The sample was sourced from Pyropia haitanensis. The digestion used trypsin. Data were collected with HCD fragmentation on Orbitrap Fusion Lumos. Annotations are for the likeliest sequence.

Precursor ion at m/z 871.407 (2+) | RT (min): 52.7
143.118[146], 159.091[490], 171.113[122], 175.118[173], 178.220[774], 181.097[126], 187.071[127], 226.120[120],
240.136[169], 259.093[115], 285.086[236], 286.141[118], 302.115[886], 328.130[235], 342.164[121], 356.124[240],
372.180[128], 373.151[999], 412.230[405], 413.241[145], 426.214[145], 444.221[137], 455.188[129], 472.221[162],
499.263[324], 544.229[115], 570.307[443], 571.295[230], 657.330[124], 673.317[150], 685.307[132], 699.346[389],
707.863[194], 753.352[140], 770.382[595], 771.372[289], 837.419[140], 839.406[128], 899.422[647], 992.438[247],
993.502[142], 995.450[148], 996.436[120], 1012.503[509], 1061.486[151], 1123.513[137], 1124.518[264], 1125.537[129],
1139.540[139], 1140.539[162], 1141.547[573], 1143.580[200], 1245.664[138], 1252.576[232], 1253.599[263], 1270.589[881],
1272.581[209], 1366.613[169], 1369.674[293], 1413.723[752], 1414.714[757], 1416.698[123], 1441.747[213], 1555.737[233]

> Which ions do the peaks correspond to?
y3 412.230
y4 499.263
y5 570.307
y6 699.346
y7 770.382
y8 899.422
y9 1012.503
y10 1141.547
y11 1270.589
y12 1369.674
y14 1555.737
b2 302.115
b3 373.151
b4 472.221
y7-17 753.352
y10-17 1124.518
y11-18 1252.576
int(AV-28) 143.118
int(AV) 171.113
int(DA) 187.071
int(EE) 259.093
int(DAV) 286.141
int(EEL) 372.180
immonium W 159.091

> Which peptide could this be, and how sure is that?
* WDAVEELEAEASHQK, confident, 99%

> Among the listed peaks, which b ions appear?
b2, b3 and b4.

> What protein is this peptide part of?
Uncharacterized protein (I4F81_011732, A0ACC3CHG3, Pyropia yezoensis), residues 76 to 90.

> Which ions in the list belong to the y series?
y3, y4, y5, y6, y7, y8, y9, y10, y11, y12 and y14.

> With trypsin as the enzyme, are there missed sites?
None were missed.